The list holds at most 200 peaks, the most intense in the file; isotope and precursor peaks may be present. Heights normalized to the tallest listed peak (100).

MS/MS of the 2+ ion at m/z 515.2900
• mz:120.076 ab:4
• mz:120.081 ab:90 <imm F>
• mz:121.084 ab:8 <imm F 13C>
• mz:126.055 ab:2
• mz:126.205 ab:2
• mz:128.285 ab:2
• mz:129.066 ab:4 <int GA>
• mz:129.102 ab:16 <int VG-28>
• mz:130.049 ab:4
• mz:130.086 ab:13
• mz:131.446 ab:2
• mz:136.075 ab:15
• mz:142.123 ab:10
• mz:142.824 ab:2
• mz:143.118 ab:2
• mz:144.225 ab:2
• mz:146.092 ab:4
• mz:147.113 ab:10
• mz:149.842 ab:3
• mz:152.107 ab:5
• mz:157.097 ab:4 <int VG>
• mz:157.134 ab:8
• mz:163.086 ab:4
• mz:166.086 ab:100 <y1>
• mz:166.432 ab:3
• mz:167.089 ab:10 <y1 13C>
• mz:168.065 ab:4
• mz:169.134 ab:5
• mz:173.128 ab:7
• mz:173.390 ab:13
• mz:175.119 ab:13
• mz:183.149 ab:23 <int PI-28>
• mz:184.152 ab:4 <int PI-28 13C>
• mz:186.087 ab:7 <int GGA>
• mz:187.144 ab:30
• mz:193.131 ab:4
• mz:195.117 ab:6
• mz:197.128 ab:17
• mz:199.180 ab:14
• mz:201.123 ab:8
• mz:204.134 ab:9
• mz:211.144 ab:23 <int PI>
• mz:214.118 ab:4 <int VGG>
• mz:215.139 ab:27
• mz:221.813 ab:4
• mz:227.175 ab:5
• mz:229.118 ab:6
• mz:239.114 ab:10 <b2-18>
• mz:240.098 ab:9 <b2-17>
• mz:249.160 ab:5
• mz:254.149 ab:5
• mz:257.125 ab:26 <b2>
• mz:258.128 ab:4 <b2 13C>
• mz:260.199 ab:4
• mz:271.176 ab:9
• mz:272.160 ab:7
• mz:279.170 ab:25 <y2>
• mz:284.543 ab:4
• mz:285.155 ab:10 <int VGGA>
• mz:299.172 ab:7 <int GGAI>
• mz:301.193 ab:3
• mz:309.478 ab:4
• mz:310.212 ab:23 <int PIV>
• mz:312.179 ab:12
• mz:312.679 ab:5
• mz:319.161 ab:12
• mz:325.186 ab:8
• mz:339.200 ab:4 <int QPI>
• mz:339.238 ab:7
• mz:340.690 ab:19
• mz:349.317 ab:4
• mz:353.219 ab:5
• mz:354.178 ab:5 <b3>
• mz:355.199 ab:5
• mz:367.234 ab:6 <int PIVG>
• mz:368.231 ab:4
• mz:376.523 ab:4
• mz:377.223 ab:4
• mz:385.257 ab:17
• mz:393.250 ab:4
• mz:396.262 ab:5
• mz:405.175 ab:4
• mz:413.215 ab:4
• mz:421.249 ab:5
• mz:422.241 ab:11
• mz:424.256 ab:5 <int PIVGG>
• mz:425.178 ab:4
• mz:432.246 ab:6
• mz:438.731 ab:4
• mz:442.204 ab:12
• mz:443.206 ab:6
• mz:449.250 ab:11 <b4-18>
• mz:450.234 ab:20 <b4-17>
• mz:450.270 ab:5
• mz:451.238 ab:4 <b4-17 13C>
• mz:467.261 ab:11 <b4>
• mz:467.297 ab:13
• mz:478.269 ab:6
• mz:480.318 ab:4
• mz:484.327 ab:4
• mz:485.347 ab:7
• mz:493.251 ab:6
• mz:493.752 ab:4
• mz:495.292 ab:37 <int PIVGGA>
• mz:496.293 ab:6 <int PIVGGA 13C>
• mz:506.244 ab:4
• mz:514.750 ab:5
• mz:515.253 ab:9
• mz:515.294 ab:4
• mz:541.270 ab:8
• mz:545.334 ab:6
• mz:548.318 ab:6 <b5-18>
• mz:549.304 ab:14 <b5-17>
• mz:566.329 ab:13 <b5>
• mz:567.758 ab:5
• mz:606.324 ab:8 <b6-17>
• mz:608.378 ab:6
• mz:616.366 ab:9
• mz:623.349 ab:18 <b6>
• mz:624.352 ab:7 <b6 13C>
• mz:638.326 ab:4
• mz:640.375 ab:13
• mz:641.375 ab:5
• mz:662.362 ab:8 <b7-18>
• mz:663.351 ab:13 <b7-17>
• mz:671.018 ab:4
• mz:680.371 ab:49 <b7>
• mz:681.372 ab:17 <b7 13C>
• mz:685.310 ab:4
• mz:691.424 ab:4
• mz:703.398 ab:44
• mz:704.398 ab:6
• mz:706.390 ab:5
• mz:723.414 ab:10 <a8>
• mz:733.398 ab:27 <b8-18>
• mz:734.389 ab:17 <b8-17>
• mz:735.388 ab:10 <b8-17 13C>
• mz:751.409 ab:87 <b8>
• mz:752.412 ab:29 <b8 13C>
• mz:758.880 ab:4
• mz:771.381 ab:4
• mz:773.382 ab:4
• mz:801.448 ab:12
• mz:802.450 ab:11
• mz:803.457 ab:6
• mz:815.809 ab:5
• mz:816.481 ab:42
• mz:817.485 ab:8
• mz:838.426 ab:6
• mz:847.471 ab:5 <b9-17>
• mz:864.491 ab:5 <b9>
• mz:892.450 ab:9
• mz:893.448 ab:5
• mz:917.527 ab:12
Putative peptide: QQPIVGGAIF
Match probability: 99%
Also possible: none
Molecular formula: C48H76N12O13
Calculated monoisotopic mass: 1028.5655 Da
Precursor neutral mass: 1028.565 Da

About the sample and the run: Sample details: organism: human gut microbiota; material: fecal microbes (stool). The digestion used trypsin. Spectra from Orbitrap Fusion, fragmentation method HCD.